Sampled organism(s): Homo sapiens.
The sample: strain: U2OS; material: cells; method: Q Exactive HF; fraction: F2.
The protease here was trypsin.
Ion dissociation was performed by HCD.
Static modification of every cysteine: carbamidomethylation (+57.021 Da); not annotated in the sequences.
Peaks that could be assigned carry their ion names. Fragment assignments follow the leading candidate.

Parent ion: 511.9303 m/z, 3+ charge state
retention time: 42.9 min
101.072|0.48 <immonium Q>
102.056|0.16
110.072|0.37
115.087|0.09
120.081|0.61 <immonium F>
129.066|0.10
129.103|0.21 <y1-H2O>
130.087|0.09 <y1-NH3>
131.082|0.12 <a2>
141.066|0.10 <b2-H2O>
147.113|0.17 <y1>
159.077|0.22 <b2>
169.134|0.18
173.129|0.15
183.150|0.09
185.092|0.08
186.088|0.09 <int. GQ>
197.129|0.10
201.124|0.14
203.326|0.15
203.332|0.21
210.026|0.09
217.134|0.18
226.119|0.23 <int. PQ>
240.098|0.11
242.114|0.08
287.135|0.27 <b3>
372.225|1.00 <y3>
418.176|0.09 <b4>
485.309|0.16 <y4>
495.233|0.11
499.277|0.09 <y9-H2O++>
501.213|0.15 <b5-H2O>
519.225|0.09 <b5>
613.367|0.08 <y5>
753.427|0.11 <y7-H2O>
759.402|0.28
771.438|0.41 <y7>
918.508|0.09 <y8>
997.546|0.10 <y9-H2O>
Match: TGQMTPFGTQIPQK (prob. 0.99)
Monoisotopic mass: 1532.7657 Da
Protein match: DNA excision repair protein ERCC-6 (ERCC6, Q03468)
Residues: 242-255
Stretches of unproven order: T1-G2, G8-T9, P12-Q13